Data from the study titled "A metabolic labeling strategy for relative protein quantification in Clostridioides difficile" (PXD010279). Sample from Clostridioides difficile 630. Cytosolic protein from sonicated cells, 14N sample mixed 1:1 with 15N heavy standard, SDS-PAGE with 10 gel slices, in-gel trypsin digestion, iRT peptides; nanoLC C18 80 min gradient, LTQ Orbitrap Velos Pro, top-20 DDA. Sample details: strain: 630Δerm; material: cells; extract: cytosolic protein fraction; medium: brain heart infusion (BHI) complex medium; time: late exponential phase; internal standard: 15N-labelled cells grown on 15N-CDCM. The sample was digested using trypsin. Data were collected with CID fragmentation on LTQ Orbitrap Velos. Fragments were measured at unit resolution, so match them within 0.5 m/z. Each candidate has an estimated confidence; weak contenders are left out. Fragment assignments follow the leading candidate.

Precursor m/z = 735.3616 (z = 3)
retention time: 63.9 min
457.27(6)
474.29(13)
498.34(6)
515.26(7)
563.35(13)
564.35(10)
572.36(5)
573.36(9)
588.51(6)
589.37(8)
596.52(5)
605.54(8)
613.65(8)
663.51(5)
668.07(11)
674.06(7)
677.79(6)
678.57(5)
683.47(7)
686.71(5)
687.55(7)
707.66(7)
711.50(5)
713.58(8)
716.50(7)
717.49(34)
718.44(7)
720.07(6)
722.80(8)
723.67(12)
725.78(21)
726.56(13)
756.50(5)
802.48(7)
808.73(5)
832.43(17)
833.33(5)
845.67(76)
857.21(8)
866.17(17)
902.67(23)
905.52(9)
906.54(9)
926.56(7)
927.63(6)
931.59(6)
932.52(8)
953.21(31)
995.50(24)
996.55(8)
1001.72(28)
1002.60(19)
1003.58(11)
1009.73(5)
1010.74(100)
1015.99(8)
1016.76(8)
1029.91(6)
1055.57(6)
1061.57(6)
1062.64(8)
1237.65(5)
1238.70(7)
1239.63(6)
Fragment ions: y4 (474.29) | y5 (589.37) | y6 (717.49) | y7 (832.43) | y8 (995.50) | y10 (1237.65) | y11²⁺ (683.47) | y14²⁺ (845.67) | y15²⁺ (902.67) | y16²⁺ (953.21) | y17²⁺ (1010.74) | b5 (515.26) | b11²⁺ (605.54) | b15²⁺ (866.17) | y4-NH3 (457.27) | y5-NH3 (572.36) | y17-H2O²⁺ (1001.72) | b16-H2O²⁺ (905.52) | y6 M+1 (718.44) | y7 M+1 (833.33) | y8 M+1 (996.55)
Peptide: ALDTNPNLKELYDQDPETK
ID confidence: near certain
Close rivals: none found
PTMs: none | Intensity explained: 56% | Bond coverage: 11 of 18 | Source protein: DNA polymerase III subunit alpha (dnaE, Q180P3) | Precursor neutral mass: 2203.063 Da